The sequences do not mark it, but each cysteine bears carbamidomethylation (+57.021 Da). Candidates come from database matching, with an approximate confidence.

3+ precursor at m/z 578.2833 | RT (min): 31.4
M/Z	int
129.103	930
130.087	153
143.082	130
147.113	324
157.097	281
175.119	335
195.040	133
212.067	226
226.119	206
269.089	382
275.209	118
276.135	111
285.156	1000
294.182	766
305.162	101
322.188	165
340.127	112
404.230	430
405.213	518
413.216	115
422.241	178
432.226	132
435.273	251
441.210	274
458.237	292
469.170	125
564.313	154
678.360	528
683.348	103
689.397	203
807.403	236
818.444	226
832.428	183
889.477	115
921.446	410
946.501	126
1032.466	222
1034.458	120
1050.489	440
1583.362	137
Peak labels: y5 678.36, y8 1050.49, y7 921.45, y1 175.12, b5 458.24, b5-NH3 441.21, y3 435.27, y6 807.40, y2 322.19, y4 564.31, b7 683.35, y2-NH3 305.16
Proposed peptides:
#1 SKGANPQENENELFR - 0.98
Mods: none; Molecular formula: C72H113N23O27; Matched intensity: 30%; Bonds covered: 9 of 14; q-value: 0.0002; Protein: Holliday junction branch migration complex subunit RuvA (ruvA, A0A0B7GU66); Observed mass: 1731.828 Da

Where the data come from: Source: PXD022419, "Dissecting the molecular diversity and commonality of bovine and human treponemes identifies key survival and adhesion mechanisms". Sample details: organism: Treponema phagedenis; material: cell pellet. Proteins were cut into peptides with trypsin. Note that the instrument was Q Exactive.